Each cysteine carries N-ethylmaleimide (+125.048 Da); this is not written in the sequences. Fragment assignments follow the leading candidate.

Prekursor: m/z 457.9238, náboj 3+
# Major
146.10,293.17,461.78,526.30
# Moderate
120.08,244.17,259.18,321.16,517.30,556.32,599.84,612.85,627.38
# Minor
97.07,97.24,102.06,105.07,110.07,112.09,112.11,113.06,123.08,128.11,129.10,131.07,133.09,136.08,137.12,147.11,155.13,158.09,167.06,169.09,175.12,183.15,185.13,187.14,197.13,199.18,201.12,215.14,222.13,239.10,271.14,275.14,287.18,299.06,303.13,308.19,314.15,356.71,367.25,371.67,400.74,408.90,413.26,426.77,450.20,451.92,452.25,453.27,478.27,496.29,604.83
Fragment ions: y1 +R 175.12, y5 556.32, y6++ +R 356.71, y7++ +I 413.26, y8++ +P 461.78, y8+++ 308.19, y9++ +E 526.30, y10++ +F 599.84, b2 +(+26.02)-FF 321.16, b3 +E 450.20, y1-NH3 158.09, y8-NH3++ 453.27, y9-H2O++ 517.30, a1 146.10, a2 293.17, parent-H2O+++ 451.92, parent-NH3+++ 452.25, internal PIR 367.25, internal EPIR 496.29, imm E 102.06, imm R-NH3 112.09, imm F 120.08
Best hit: (+26.02)-FFEPIRPANVR - 0.70
Neutral mass: 1370.750 Da

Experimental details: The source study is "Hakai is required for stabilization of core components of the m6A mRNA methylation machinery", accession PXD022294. The analysed material came from Drosophila melanogaster. Recorded for this sample: strain: S2R+; material: cells; silac mix: Hakai knockdown (heavy) vs lacZ control knockdown (light), forward. The enzyme used for digestion was trypsin. Instrument used: Q Exactive Plus. Fragmentation used: HCD.